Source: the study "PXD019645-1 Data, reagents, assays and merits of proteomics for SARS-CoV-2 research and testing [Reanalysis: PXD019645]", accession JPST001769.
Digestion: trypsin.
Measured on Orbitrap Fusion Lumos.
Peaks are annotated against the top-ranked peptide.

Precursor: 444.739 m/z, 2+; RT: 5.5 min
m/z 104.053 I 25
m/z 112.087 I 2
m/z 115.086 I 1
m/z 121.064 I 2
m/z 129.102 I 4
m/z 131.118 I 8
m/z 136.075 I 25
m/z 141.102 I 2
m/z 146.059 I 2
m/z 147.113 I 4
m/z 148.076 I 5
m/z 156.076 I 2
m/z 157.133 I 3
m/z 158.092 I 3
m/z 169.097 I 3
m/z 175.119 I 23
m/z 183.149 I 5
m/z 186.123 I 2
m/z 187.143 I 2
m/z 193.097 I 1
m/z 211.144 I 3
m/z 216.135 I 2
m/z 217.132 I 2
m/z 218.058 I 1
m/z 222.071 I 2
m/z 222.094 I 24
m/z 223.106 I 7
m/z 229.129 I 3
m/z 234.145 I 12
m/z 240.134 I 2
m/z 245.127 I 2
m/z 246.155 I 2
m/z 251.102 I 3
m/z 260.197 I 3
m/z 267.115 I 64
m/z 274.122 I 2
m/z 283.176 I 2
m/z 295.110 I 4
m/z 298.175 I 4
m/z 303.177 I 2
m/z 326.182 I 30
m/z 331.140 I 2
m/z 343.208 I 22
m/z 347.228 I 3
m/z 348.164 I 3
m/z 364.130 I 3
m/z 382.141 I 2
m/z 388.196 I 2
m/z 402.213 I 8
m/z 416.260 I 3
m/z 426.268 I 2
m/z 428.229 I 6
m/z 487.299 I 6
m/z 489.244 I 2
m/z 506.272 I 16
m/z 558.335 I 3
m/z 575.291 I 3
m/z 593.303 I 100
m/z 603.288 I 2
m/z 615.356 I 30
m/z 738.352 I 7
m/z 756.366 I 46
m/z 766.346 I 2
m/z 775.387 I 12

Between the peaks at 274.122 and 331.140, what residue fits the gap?
With a residue mass of 57.021, glycine (G) matches the gap of 57.018.

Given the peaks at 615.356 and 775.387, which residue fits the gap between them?
Observed 160.031, residue mass 160.031, matched to cysteine (C) with carbamidomethylation.

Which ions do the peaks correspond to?
112.087 → imm(R-17)
158.092 → y1-17
175.119 → y1
229.129 → y2-17
246.155 → y2
274.122 → b2
303.177 → y3
331.140 → b3
388.196 → y8(2+)
416.260 → y4
487.299 → y5
558.335 → y6
615.356 → y7
775.387 → y8

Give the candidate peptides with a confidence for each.
LC[Carbamidomethyl]GAALGAR
P(correct): 0.99

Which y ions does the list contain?
y1, y2, y3, y4, y5, y6, y7 and y8.